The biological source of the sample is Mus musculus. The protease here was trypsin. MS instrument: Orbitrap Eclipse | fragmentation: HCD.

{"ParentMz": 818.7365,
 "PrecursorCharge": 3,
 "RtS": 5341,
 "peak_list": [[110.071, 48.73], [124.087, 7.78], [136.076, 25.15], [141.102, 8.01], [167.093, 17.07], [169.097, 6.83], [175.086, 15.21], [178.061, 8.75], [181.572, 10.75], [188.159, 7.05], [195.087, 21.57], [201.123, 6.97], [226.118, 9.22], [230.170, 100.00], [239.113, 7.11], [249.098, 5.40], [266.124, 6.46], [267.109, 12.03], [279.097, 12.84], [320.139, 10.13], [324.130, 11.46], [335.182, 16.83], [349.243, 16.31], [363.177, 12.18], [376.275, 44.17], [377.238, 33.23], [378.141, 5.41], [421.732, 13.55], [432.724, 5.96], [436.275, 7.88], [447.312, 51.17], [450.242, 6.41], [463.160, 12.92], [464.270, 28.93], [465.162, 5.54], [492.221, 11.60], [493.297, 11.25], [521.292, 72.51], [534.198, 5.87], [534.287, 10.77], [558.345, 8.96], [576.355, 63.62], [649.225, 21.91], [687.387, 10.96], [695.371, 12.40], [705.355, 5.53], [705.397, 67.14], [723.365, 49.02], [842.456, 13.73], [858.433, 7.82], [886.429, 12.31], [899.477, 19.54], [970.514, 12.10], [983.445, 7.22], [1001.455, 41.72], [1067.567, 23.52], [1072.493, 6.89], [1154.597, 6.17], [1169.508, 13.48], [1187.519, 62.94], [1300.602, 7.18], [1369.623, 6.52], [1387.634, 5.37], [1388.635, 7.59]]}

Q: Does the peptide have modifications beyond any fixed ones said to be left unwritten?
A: Yes, report a TMT 6/10/11-plex tag on the N-terminus, oxidation on W4 and a TMT 6/10/11-plex tag on K18.

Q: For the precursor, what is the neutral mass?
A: 2453.188 Da, from (m/z − 1.00728) × 3.

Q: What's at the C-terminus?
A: K, lysine.

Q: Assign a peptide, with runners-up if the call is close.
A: {"[TMT6plex]-FSGW[Oxidation]YDADLSPAGHEEAK[TMT6plex]": "probable, 90%"}

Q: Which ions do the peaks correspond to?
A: 230.170 -> whole tag; 521.292 -> b3; 705.397 -> y4; 576.355 -> y3; 1187.519 -> b8; 447.312 -> y2; 723.365 -> b4; 110.071 -> H immonium; 376.275 -> y1; 1001.455 -> b6; 377.238 -> b1; 464.270 -> b2; 136.076 -> Y immonium; 1067.567 -> y8; 195.087 -> internal-GH; 899.477 -> y6; 167.093 -> internal-GH-CO; 349.243 -> a1; 842.456 -> y5; 421.732 -> y5++; 1169.508 -> b8-H2O; 279.097 -> internal-YD; 695.371 -> a4; 886.429 -> b5; 363.177 -> internal-PAGH; 970.514 -> y7; 267.109 -> internal-HE; 492.221 -> internal-PAGHE; 324.130 -> internal-GHE; 493.297 -> a3; 687.387 -> y4-H2O; 534.287 -> y8++; 226.118 -> internal-PAG; 558.345 -> y3-H2O; 141.102 -> internal-PA-CO; 436.275 -> a2; 858.433 -> a5; 1388.635 -> b10 iso1; 983.445 -> b6-H2O; 1300.602 -> b9; 239.113 -> internal-HE-CO; 201.123 -> internal-LS; 1072.493 -> b7; 169.097 -> internal-PA; 1369.623 -> b10-H2O; 266.124 -> internal-AGH; 450.242 -> y6++; 1154.597 -> y9; 465.162 -> internal-YDAD; 705.355 -> b4-H2O; 249.098 -> internal-HE-H2O; 1387.634 -> b10

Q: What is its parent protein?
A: Phosphoglycerate mutase 1 (Pgam1, Q9DBJ1), residues 22 to 39.

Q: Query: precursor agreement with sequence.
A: The error is -1.2 ppm relative to the theoretical m/z of 818.7374.

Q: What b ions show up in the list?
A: b1, b2, b3, b4, b5, b6, b7, b8, b9 and b10.